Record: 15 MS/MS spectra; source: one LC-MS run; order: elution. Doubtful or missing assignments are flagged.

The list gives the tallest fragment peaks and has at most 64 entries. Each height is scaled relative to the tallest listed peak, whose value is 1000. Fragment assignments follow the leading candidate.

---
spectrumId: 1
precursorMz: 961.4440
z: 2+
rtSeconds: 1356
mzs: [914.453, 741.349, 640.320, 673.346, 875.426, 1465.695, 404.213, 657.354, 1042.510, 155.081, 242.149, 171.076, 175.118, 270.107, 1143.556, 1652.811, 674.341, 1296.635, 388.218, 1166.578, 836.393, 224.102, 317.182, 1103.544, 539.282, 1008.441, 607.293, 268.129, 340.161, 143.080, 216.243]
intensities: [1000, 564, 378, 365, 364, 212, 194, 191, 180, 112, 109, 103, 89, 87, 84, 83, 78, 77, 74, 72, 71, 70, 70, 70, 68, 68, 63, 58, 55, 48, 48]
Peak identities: y3 317.18 | y4 404.21 | y7 673.35 | y10 914.45 | y12 1042.51 | y13 1143.56 | y19 1652.81 | y20++ 875.43 | b3 270.11 | b12 1008.44 | y2-H2O 242.15 | y15-H2O 1296.64 | y17-NH3 1465.70 | internal-P[+15.9949]G-CO 143.08 | internal-GP 155.08 | internal-P[+15.9949]G 171.08 | internal-GPP[+15.9949] 268.13 | internal-PAGN 340.16
Candidate peptides:
  DGPP[+15.9949]GPAGNTGAPGSP[+15.9949]GVSGP[+15.9949]K: 15%
  DGPP[+15.9949]GPAGNTGAP[+15.9949]GSPGVSGP[+15.9949]K: 15%
  none of these: 70%

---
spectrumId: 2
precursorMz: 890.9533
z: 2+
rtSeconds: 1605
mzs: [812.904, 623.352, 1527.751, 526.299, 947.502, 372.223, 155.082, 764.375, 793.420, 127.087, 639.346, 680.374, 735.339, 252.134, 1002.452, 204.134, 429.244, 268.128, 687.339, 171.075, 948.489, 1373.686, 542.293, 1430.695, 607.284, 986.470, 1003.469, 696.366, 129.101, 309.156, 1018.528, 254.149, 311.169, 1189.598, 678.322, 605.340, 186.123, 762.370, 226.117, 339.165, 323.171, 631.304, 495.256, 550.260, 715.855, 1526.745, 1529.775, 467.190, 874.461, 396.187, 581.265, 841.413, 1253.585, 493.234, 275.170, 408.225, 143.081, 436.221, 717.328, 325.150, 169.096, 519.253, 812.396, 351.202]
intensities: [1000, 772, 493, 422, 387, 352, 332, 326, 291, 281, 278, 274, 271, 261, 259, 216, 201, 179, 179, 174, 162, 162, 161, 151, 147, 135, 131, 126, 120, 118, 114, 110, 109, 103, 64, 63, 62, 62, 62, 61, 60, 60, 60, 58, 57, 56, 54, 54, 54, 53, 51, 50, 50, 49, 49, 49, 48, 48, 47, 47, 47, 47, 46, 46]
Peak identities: y2 204.13 | y3 275.17 | y4 372.22 | y5 429.24 | y6 526.30 | y7 623.35 | y8 680.37 | y9 793.42 | y11 947.50 | y12 1018.53 | y14 1189.60 | y16 1373.69 | y16++ 687.34 | y17 1430.70 | y17++ 715.86 | y18 1527.75 | y18++ 764.38 | y19++ 812.90 | y20++ 841.41 | b3 254.15 | b4 351.20 | b5 408.23 | y2-H2O 186.12 | a2 129.10 | internal-GP-CO 127.09 | internal-P[+15.9949]G-CO 143.08 | internal-GP 155.08 | internal-PA 169.10 | internal-P[+15.9949]G 171.08 | internal-AGP 226.12 | internal-GPP 252.13 | internal-GPP[+15.9949] 268.13 | internal-GPPG 309.16 | internal-PGPA 323.17 | internal-GPP[+15.9949]G 325.15 | internal-PGPS 339.17 | internal-PGPSG 396.19 | internal-PPGPS 436.22 | internal-PP[+15.9949]GPPG 519.25
Candidate peptides:
  VGPPGPSGNAGPP[+15.9949]GPPGPAGK: 50%
  VGPPGPSGNAGPPGPP[+15.9949]GPAGK: 20%
  none of these: 30%

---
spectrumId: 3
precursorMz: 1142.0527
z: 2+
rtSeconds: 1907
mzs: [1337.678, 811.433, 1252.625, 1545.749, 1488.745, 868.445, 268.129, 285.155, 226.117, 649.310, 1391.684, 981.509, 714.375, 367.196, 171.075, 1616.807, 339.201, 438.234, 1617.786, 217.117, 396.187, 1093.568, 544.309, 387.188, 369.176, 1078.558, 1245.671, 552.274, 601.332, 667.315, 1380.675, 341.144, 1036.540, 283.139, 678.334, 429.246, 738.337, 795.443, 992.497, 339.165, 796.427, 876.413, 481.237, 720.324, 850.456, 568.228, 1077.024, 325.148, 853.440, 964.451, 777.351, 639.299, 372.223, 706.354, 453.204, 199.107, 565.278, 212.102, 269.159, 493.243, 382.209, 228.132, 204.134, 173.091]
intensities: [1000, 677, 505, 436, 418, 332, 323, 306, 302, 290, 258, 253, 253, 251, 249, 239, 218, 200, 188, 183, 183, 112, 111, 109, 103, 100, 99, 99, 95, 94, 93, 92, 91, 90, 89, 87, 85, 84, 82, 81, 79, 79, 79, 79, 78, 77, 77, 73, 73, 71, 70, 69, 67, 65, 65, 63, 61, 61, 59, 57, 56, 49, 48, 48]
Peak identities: y5 544.31 | y6 601.33 | y7 714.38 | y8 811.43 | y9 868.45 | y11 1036.54 | y12 1093.57 | y16 1391.68 | y17 1488.75 | y18 1545.75 | y19 1616.81 | b7 568.23 | b8 667.32 | b9 738.34 | y15-NH3++ 639.30 | b9-H2O 720.32 | b10-H2O 777.35 | internal-GGP 212.10 | internal-AGP 226.12 | internal-GPP[+15.9949] 268.13 | internal-GPAG 283.14 | internal-QGV 285.16 | internal-GGPP[+15.9949] 325.15 | internal-AGPP[+15.9949] 339.17 | internal-EGGP 341.14 | internal-PP[+15.9949]GV 367.20 | internal-PPGGS 396.19 | internal-PP[+15.9949]GVA 438.23 | internal-PAGPP[+15.9949]G 493.24
Candidate peptides:
  GEGGPP[+15.9949]GVAGPPGGSGPAGPP[+15.9949]GP[+15.9949]QGVK: 35%
  none of these: 65%

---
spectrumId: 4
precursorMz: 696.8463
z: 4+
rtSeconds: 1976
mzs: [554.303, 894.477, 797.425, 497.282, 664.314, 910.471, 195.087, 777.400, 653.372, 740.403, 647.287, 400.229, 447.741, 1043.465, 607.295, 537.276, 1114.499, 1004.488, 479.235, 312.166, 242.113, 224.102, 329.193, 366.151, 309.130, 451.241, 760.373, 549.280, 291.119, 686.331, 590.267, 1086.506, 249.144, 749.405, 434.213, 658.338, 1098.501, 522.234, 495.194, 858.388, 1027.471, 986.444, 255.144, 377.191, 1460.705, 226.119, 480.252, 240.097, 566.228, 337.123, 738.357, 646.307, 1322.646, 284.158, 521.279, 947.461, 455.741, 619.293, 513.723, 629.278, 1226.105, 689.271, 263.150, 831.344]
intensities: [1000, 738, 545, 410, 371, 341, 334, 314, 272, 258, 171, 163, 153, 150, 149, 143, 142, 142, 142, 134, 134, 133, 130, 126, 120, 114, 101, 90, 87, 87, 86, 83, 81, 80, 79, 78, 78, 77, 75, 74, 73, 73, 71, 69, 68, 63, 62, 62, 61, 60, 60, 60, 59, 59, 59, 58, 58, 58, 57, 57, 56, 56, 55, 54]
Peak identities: y3 329.19 | y4 400.23 | y5 497.28 | y5++ 249.14 | y6 554.30 | y7 653.37 | y8 740.40 | y9 797.43 | y10 894.48 | y10++ 447.74 | y15 1322.65 | y22++ 1004.49 | b2 195.09 | b3 309.13 | b4 366.15 | b5 479.24 | b6 607.30 | b7 664.31 | b8 777.40 | b10 947.46 | b16++ 760.37 | y2-NH3 255.14 | y3-NH3 312.17 | y5-NH3 480.25 | y6-NH3 537.28 | b3-H2O 291.12 | b6-NH3 590.27 | b7-H2O 646.31 | b7-NH3 647.29 | a5 451.24 | a8 749.41 | internal-PGS-H2O 224.10 | internal-GAP 226.12 | internal-PGS 242.11 | internal-GLP[+15.9949] 284.16 | internal-P[+15.9949]GIAGH 549.28
Candidate peptides:
  GHNGLQGLP[+15.9949]GIAGHHGDQGAPGSVGPAGPR: 70%
  none of these: 30%

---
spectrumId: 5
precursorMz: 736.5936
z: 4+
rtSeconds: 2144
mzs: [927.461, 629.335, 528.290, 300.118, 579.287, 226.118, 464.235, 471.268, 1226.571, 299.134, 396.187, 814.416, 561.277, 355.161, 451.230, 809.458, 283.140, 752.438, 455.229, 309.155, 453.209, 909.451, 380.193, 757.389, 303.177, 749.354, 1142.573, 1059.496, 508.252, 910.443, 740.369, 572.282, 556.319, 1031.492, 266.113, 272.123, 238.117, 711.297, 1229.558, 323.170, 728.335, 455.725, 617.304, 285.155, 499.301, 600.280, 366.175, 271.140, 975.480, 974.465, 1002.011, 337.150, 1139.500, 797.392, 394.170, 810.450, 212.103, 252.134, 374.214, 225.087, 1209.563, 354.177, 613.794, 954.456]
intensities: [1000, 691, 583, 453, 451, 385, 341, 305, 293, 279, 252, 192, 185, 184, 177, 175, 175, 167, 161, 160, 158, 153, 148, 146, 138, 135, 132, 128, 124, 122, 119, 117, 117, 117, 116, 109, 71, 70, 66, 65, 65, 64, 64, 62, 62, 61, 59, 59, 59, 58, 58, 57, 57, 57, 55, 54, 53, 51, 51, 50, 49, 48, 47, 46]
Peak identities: y3 303.18 | y4 374.21 | y5 471.27 | y6 528.29 | y7 629.34 | y8 757.39 | y9 814.42 | y10 927.46 | y10++ 464.24 | y13 1226.57 | y13++ 613.79 | b3 252.13 | b4 309.16 | b5 380.19 | b6 451.23 | b7 508.25 | b8 579.29 | b10 749.35 | b12 974.47 | b13 1031.49 | y8-NH3 740.37 | y9-NH3 797.39 | y10-H2O 909.45 | y10-NH3 910.44 | y10-H2O++ 455.23 | y10-NH3++ 455.73 | b8-H2O 561.28 | internal-PQ 226.12 | internal-AAGA 271.14 | internal-GPQ 283.14 | internal-P[+15.9949]GQ 299.13 | internal-GEP[+15.9949] 300.12 | internal-PPGA 323.17 | internal-QGPA 354.18 | internal-PAGE 355.16 | internal-P[+15.9949]GPQ 396.19 | internal-P[+15.9949]GPQG 453.21 | internal-P[+15.9949]GPQGF 600.28
Candidate peptides:
  GPPGAAGAP[+15.9949]GPQGFQGPAGEP[+15.9949]GEP[+15.9949]GQTGPAGAR: 70%
  none of these: 30%

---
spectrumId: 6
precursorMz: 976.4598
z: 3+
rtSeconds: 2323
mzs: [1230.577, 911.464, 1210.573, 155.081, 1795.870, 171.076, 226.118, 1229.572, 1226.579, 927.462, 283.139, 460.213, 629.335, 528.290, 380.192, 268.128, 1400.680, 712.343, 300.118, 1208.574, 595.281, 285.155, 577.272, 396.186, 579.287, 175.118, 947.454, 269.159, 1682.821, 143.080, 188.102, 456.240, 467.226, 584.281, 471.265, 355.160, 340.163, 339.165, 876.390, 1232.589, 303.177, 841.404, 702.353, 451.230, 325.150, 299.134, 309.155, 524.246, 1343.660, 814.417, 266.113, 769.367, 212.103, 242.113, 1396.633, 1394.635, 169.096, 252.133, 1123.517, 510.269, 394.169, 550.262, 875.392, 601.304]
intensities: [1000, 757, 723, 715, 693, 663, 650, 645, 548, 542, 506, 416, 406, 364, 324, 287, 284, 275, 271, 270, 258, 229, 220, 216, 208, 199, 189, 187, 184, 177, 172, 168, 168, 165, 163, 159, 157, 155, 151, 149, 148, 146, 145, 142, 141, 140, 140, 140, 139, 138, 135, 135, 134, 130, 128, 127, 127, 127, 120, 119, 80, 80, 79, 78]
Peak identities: y1 175.12 | y3 303.18 | y5 471.27 | y6 528.29 | y7 629.34 | y9 814.42 | y10 911.46 | y10++ 456.24 | y13 1210.57 | y15 1396.63 | b2 155.08 | b3 268.13 | b4 325.15 | b5 396.19 | b6 467.23 | b7 524.25 | b8 595.28 | b8-H2O 577.27 | internal-GAP 226.12 | internal-P[+15.9949]GA 242.11 | internal-PGP 252.13 | internal-GPQ 283.14 | internal-GEP[+15.9949] 300.12 | internal-PP[+15.9949]GA 339.17 | internal-GPQG 340.16 | internal-PAGE 355.16 | internal-PGPQ 380.19 | internal-PGPQGF 584.28
Candidate peptides:
  GPP[+15.9949]GAAGAPGPQGFQGPAGEP[+15.9949]GEPGQTGPAGAR: 30%
  GPP[+15.9949]GAAGAPGPQGFQGPAGEPGEP[+15.9949]GQTGPAGAR: 5%
  none of these: 65%

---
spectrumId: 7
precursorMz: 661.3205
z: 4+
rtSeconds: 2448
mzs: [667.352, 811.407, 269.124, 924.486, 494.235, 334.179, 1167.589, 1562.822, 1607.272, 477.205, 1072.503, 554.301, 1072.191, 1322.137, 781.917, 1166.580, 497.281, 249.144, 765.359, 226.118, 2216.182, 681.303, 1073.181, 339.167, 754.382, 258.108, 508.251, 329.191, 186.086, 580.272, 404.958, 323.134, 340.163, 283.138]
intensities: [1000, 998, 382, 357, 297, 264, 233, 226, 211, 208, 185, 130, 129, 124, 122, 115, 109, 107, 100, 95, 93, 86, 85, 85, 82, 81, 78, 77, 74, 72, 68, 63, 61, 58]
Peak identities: y3 329.19 | y5 497.28 | y5++ 249.14 | y6 554.30 | y7 667.35 | y7++ 334.18 | y8 754.38 | y9 811.41 | y10 924.49 | b8-NH3 681.30 | internal-GQ 186.09 | internal-PGA 226.12 | internal-P[+15.9949]GS 258.11 | internal-PGN 269.12 | internal-GPAG 283.14 | internal-PGAP[+15.9949] 339.17 | internal-NPGA 340.16 | internal-PGNPGA 494.24 | internal-PGPAGQ 508.25
Candidate peptides:
  GFPGNPGAP[+15.9949]GSPGPAGQQGAIGSP[+15.9949]GPAGPR: 15%
  GFPGNPGAPGSP[+15.9949]GPAGQQGAIGSP[+15.9949]GPAGPR: 15%
  none of these: 70%

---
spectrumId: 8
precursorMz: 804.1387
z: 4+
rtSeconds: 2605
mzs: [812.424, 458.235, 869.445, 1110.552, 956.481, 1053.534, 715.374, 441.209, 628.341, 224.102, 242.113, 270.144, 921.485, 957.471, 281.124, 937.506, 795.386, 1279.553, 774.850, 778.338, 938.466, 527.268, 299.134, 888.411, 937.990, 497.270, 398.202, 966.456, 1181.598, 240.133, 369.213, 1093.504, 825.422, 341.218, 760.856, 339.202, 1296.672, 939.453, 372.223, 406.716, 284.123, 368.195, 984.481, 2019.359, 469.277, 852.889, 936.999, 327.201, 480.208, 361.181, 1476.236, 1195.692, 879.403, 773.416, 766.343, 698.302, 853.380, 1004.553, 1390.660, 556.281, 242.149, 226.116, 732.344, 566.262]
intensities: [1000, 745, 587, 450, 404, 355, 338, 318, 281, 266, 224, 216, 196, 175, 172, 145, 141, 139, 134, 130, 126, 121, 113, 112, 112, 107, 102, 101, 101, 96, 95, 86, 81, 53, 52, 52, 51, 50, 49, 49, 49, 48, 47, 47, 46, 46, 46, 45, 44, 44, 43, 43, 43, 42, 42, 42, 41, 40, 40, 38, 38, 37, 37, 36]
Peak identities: y3 361.18 | y4 458.24 | y6 628.34 | y7 715.37 | y8 812.42 | y8++ 406.72 | y9 869.45 | y10 956.48 | y11 1053.53 | y11++ 527.27 | y12 1110.55 | y13 1181.60 | b3 242.11 | b4 299.13 | b14 1279.55 | b17++ 774.85 | b19++ 852.89 | b20++ 888.41 | b22++ 966.46 | y4-NH3 441.21 | y8-NH3++ 398.20 | y10-H2O 938.47 | y10-NH3 939.45 | b3-H2O 224.10 | b4-H2O 281.12 | b20-H2O++ 879.40 | internal-AGP 226.12 | internal-P[+15.9949]GV 270.14 | internal-P[+15.9949]GP[+15.9949] 284.12 | internal-VVGA 327.20 | internal-P[+15.9949]GVV 369.21 | internal-P[+15.9949]GVVGA 497.27
Candidate peptides:
  GPSGPP[+15.9949]GP[+15.9949]DGNKGEP[+15.9949]GVVGAVGTAGPSGPSGLPGER: 55%
  GPSGP[+15.9949]P[+15.9949]GPDGNKGEP[+15.9949]GVVGAVGTAGPSGPSGLPGER: 15%
  none of these: 30%

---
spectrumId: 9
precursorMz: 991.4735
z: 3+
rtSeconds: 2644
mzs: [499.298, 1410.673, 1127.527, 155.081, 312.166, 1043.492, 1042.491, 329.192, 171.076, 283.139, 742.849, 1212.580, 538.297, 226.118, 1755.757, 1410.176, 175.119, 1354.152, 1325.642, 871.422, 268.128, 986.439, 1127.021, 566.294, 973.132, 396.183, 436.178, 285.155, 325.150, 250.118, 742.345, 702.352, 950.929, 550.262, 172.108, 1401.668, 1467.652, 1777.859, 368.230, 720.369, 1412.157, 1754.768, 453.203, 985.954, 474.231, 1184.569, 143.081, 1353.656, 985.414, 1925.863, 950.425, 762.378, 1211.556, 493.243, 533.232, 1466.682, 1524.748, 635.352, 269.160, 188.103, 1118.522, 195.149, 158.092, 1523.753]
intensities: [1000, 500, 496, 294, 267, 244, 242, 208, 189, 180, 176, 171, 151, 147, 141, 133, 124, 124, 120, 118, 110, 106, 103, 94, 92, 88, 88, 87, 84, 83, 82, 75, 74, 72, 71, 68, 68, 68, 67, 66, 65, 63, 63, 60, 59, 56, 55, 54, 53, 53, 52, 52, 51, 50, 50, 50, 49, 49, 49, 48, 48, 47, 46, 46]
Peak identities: y1 175.12 | y3 329.19 | y5 499.30 | y9 871.42 | y10++ 493.24 | y11 1042.49 | y15++ 742.35 | y24++ 1127.02 | b2 155.08 | b3 268.13 | b4 325.15 | b6 550.26 | b8 720.37 | y1-NH3 158.09 | y3-NH3 312.17 | y24-NH3++ 1118.52 | b3-H2O 250.12 | b6-NH3 533.23 | b8-H2O 702.35 | b22-NH3++ 985.95 | b25-H2O++ 1127.53 | internal-P[+15.9949]G-CO 143.08 | internal-P[+15.9949]G 171.08 | internal-PQ 226.12 | internal-GPQ 283.14 | internal-P[+15.9949]GPQGL 566.29 | y11 isotope 1043.49
Candidate peptides:
  GPP[+15.9949]GPQGLP[+15.9949]GLAGTAGEP[+15.9949]GRDGNP[+15.9949]GSDGLPGR: 25%
  GP[+15.9949]PGPQGLP[+15.9949]GLAGTAGEP[+15.9949]GRDGNP[+15.9949]GSDGLPGR: 10%
  none of these: 65%

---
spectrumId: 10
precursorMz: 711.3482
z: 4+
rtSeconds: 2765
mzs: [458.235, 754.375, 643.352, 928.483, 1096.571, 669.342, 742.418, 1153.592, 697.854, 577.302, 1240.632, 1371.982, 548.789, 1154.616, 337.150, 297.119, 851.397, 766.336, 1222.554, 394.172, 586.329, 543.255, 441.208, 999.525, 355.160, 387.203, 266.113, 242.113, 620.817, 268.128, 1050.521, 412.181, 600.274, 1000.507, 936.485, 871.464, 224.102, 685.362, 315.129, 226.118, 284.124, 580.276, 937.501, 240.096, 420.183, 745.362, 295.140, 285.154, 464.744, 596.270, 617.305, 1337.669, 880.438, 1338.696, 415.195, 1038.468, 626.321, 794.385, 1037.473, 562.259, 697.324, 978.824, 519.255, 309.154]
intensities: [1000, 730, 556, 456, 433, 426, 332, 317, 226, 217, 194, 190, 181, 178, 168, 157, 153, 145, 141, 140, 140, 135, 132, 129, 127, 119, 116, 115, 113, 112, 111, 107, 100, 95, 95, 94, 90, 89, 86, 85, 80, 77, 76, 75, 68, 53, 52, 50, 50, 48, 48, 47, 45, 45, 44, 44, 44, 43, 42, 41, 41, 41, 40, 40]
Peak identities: y4 458.24 | y5 586.33 | y6 643.35 | y7 742.42 | y8 871.46 | y9 928.48 | y9++ 464.74 | y10 999.53 | y11 1096.57 | y11++ 548.79 | y12 1153.59 | y12++ 577.30 | y13 1240.63 | y13++ 620.82 | y14 1337.67 | y14++ 669.34 | y15++ 697.85 | y16++ 754.38 | b3 315.13 | b11 1037.47 | b13 1222.55 | y4-NH3 441.21 | y5-NH3++ 285.15 | y6-NH3 626.32 | b3-H2O 297.12 | internal-GPS-H2O 224.10 | internal-GPA 226.12 | internal-GPS 242.11 | internal-PGE-H2O 266.11 | internal-GPP[+15.9949] 268.13 | internal-PGE 284.12 | internal-GPPG 309.15 | internal-P[+15.9949]GPS 355.16 | internal-EQGP 412.18 | internal-PP[+15.9949]GF 415.20 | internal-PPGPP[+15.9949]G 519.26 | internal-PP[+15.9949]GFQ 543.26 | internal-PP[+15.9949]GFQG 600.27 | b11 isotope 1038.47
Candidate peptides:
  GEQGPPGPP[+15.9949]GFQGLP[+15.9949]GPSGPAGEVGKPGER: 35%
  GEQGPP[+15.9949]GPPGFQGLP[+15.9949]GPSGPAGEVGKPGER: 35%
  none of these: 30%

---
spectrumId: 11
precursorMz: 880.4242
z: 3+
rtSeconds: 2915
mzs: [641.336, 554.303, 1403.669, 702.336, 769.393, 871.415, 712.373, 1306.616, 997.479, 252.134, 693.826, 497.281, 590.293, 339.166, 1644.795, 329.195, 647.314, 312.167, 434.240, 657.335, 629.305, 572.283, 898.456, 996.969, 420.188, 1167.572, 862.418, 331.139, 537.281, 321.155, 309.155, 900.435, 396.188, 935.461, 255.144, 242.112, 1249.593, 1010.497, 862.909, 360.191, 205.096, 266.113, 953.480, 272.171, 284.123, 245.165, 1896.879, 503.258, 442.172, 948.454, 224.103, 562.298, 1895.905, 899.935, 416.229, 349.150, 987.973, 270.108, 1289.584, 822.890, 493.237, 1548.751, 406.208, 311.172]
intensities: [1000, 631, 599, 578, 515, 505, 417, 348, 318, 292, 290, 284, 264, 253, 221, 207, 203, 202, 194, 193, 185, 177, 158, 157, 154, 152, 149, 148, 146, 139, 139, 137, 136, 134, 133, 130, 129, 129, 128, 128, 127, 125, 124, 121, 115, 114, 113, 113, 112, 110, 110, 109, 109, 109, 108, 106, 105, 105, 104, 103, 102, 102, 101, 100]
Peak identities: nothing assigned
Candidate peptides: no reliable match

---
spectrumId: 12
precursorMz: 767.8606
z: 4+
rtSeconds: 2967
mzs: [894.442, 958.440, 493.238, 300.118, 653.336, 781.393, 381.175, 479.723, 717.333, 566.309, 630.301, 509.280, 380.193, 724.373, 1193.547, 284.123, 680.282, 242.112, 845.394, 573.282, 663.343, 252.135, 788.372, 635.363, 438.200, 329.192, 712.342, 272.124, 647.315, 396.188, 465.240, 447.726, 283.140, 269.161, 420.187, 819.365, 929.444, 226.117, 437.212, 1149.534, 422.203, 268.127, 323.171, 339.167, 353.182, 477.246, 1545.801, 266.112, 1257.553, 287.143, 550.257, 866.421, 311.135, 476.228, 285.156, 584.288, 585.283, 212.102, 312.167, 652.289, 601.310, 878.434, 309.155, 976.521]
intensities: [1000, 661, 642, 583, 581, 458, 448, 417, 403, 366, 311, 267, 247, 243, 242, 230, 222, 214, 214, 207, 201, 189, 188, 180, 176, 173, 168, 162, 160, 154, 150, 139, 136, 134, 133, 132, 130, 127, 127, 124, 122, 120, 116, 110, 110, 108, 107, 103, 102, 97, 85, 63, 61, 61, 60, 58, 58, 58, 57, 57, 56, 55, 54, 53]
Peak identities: y3 329.19 | y4 476.23 | y5 573.28 | y5++ 287.14 | y6 630.30 | y7 717.33 | y8 788.37 | y9 845.39 | y10 958.44 | y10++ 479.72 | y13 1257.55 | y17++ 819.37 | b8 663.34 | y3-NH3 312.17 | y5-CH4SO 509.28 | y7-CH4SO 653.34 | y8-CH4SO 724.37 | y9-CH4SO 781.39 | y10-CH4SO 894.44 | y10-CH4SO++ 447.73 | y13-CH4SO 1193.55 | b4-H2O 323.17 | internal-PGA 226.12 | internal-P[+15.9949]GA 242.11 | internal-GPP 252.14 | internal-PGE-H2O 266.11 | internal-P[+15.9949]GP 268.13 | internal-GPQ 283.14 | internal-PGE 284.12 | internal-GEP[+15.9949] 300.12 | internal-GPPG 309.16 | internal-PGPQ 380.19 | internal-PPGE 381.18 | internal-P[+15.9949]GPPG 422.20 | internal-PGPQG 437.21 | internal-PPGAPG 477.25 | internal-P[+15.9949]GPPGA 493.24
Candidate peptides:
  GLP[+15.9949]GPPGAPGPQGFQGPPGEP[+15.9949]GEP[+15.9949]GASGPM[+15.9949]GPR: 30%
  GLPGPP[+15.9949]GAPGPQGFQGPPGEP[+15.9949]GEP[+15.9949]GASGPM[+15.9949]GPR: 5%
  none of these: 65%

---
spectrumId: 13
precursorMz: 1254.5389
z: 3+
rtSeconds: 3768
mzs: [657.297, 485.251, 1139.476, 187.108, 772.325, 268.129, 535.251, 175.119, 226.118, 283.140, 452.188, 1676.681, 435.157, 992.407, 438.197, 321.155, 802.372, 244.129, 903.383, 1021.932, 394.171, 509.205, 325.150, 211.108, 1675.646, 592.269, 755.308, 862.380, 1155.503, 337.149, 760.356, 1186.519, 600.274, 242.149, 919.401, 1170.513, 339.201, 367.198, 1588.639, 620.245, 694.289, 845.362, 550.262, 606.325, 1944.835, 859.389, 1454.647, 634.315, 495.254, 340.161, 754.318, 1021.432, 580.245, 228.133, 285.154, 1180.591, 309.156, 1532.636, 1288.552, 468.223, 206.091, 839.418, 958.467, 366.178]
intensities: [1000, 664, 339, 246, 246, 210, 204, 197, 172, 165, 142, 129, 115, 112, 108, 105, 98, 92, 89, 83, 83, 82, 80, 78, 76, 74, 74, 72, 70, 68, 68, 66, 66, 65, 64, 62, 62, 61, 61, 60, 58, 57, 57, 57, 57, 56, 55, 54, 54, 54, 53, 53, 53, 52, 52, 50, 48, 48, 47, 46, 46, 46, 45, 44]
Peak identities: y1 175.12 | y3 485.25 | y4 600.27 | y5 657.30 | y6 772.33 | y8 992.41 | y9 1139.48 | y14 1588.64 | y15 1675.65 | y19++ 1021.43 | y25++ 1288.55 | b5 509.21 | b7 694.29 | b9 862.38 | b10 919.40 | b13 1186.52 | y2-NH3 321.16 | y3-NH3 468.22 | y6-H2O 754.32 | b6-NH3 620.25 | b9-NH3 845.36 | internal-VS 187.11 | internal-P[+15.9949]P 211.11 | internal-GPA 226.12 | internal-GVS 244.13 | internal-GP[+15.9949]P 268.13 | internal-QGP 283.14 | internal-GP[+15.9949]PG 325.15 | internal-PP[+15.9949]GV 367.20 | internal-P[+15.9949]QGH[+15.9949] 452.19 | internal-P[+15.9949]PGP[+15.9949]PG 535.25 | internal-P[+15.9949]QGH[+15.9949]Q 580.25 | y19++ isotope 1021.93
Candidate peptides:
  GP[+15.9949]QGH[+15.9949]QGPAGP[+15.9949]PGP[+15.9949]PGP[+15.9949]PGPP[+15.9949]GVSGGGYDFGYDGDFYR: 10%
  GP[+15.9949]QGHQGP[+15.9949]AGP[+15.9949]PGP[+15.9949]PGPP[+15.9949]GPP[+15.9949]GVSGGGYDFGYDGDFYR: 5%
  GP[+15.9949]QGHQGP[+15.9949]AGPP[+15.9949]GP[+15.9949]PGP[+15.9949]PGPP[+15.9949]GVSGGGYDFGYDGDFYR: 5%
  GP[+15.9949]QGHQGP[+15.9949]AGP[+15.9949]PGPP[+15.9949]GP[+15.9949]PGPP[+15.9949]GVSGGGYDFGYDGDFYR: 5%
  none of these: 75%

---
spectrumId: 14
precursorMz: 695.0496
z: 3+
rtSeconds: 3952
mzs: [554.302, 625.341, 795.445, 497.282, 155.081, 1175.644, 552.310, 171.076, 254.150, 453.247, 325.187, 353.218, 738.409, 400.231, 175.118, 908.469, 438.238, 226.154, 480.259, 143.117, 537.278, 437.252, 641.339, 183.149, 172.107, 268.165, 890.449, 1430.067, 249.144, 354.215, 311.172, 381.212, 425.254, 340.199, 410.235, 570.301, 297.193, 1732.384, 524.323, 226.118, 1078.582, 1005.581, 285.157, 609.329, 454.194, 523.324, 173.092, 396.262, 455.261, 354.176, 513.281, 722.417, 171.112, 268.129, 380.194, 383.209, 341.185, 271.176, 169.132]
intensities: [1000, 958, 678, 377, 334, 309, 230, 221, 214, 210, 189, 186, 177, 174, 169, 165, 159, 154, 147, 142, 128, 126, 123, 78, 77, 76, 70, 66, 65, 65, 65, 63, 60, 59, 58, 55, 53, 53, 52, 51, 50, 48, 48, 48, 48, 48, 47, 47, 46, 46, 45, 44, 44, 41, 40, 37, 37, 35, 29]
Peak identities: y1 175.12 | y4 400.23 | y5 497.28 | y5++ 249.14 | y6 554.30 | y7 625.34 | y9 795.45 | y11 1005.58 | y13 1175.64 | b2 171.11 | b3 268.17 | b4 325.19 | b7 552.31 | b9 722.42 | y5-NH3 480.26 | y6-NH3 537.28 | a2 143.12 | a4 297.19 | internal-PG 155.08 | internal-P[+15.9949]G 171.08 | internal-AGP 226.12 | internal-PGV 254.15 | internal-P[+15.9949]GP 268.13 | internal-GVAG 285.16 | internal-P[+15.9949]GPL 381.21 | internal-PGVAGA 453.25
Candidate peptides:
  GLPGVAGAVGEP[+15.9949]GPLGIAGPPGAR: 75%
  none of these: 25%

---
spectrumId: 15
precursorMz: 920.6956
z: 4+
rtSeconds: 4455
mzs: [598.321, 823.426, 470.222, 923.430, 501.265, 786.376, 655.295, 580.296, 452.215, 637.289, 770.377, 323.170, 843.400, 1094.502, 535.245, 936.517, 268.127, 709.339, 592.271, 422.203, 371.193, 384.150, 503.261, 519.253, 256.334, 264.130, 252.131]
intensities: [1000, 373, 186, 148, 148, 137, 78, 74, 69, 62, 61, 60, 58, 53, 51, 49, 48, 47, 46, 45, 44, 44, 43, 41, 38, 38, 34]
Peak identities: nothing assigned
Candidate peptides: no confident match

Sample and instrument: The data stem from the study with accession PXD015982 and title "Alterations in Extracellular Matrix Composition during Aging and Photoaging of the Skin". Sample from Homo sapiens. Recorded for this sample: material: skin, hip; extract: insoluble ECM fraction (CNBr digest). The proteins were cleaved with trypsin. Acquired on LTQ Orbitrap Velos.